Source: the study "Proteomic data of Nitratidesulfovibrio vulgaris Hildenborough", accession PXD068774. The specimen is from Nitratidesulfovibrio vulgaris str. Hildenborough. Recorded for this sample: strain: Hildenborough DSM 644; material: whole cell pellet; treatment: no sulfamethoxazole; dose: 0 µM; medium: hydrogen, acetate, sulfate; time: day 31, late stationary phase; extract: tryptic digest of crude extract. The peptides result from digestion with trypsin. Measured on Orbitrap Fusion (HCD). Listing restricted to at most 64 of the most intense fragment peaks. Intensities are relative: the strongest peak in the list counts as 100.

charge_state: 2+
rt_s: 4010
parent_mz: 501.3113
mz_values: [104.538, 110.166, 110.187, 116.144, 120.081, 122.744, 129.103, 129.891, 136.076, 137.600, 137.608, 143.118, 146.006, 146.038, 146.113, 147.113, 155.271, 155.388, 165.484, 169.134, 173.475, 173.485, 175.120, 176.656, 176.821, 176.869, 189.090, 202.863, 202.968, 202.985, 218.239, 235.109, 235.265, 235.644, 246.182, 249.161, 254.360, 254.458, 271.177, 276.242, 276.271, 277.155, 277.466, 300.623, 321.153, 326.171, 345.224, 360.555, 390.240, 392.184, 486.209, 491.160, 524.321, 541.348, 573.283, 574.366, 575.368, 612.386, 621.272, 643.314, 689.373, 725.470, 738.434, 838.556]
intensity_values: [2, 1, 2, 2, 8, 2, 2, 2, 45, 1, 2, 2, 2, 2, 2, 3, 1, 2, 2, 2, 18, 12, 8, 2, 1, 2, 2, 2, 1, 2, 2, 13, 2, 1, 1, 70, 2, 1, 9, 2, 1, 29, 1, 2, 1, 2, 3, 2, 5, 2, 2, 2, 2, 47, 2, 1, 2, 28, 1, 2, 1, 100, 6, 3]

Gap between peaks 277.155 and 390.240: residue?
gap=113.085; residue=leucine or isoleucine (L/I); residue mass=113.084

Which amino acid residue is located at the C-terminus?
That is arginine (R).

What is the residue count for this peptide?
The peptide has 9 residues.

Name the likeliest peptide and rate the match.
{"YILAPVGIR": 0.99}

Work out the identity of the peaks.
136.076 imm(Y), 175.120 y1, 249.161 a2, 271.177 y5++, 277.155 b2, 345.224 y3, 390.240 b3, 524.321 y5-NH3, 541.348 y5, 612.386 y6, 725.470 y7, 838.556 y8